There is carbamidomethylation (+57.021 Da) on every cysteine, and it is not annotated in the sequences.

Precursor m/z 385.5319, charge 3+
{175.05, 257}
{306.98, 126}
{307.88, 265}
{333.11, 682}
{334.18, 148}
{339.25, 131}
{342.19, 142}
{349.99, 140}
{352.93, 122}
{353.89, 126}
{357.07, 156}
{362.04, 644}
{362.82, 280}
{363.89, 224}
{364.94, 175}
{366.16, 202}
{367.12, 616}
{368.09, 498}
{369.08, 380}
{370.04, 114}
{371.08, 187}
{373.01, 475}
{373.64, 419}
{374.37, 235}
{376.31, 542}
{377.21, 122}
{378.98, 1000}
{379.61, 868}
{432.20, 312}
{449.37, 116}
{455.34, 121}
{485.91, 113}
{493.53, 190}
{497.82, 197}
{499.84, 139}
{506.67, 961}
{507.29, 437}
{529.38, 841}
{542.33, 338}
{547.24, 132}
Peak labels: y1 +R 175.05, y4 +EKP 529.38, b5 432.20, parent-H2O+++ 379.61
Putative peptide: EGSASPPEKPR, toss-up

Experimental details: Sample details: run type: standard; material: synthetic tryptic peptide pool. The measurements used Orbitrap Fusion ETD as the mass spectrometer and CID for fragmentation. Fragment tolerance: 0.5 m/z. No biological sample was used; the peptides were synthesised.